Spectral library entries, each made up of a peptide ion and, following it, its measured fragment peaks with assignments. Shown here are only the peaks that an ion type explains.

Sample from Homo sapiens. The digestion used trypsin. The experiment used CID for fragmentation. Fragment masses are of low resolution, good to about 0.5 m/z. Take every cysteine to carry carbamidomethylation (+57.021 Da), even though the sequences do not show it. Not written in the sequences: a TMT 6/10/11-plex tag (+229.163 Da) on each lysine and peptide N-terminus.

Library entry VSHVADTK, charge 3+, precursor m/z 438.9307
553.3: 999 (b3),
663.4: 936 (y4),
326.9: 834 (b4^2+),
419.9: 701 (b6^2+),
277.3: 638 (b3^2+),
592.4: 621 (y3),
362.3: 453 (b5^2+),
477.3: 426 (y2),
376.3: 371 (y1),
664.4: 342 (y4 isotope),
554.3: 275 (b3 isotope),
593.4: 181 (y3 isotope),
470.4: 129 (b7^2+),
301.3: 122 (a1),
381.8: 100 (y5^2+),
478.3: 87 (y2 isotope),
574.3: 79 (y3-H2O),
377.2: 77 (y1 isotope)
Confidence: very strong